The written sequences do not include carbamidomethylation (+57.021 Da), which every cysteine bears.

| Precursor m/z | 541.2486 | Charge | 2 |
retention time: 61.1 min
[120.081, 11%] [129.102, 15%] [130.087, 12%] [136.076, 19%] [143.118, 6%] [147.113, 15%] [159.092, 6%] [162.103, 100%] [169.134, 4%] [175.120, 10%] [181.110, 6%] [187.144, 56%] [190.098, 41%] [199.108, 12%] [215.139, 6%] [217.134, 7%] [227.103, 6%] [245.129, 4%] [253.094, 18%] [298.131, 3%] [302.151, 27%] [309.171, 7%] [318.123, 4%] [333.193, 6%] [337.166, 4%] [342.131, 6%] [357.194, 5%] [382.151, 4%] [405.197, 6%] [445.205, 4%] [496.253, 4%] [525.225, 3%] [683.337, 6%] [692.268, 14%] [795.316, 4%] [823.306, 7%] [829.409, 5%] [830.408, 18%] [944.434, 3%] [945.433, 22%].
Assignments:
y_1	175.120
y_6	829.409
y_7	944.434
b_2	253.094
y_2-NH3	318.123
b_3-H2O	382.151
F immonium	120.081
Best hit: HDFFTVCR
P(correct): 0.90
Molecular formula: C48H68N14O13S | Monoisotopic mass: 1080.4811 Da | Explained intensity: 11% | Cleavages seen: 3 of 7 | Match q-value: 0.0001 | Organism: Bombyx mori | Observed mass: 1080.483 Da

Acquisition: Source species: Bombyx mori. Sample conditions: material: whole animal; time: egg, freshly laid (white); stage: egg. Proteins were cut into peptides with trypsin. These are HCD spectra acquired on Orbitrap Exploris 480.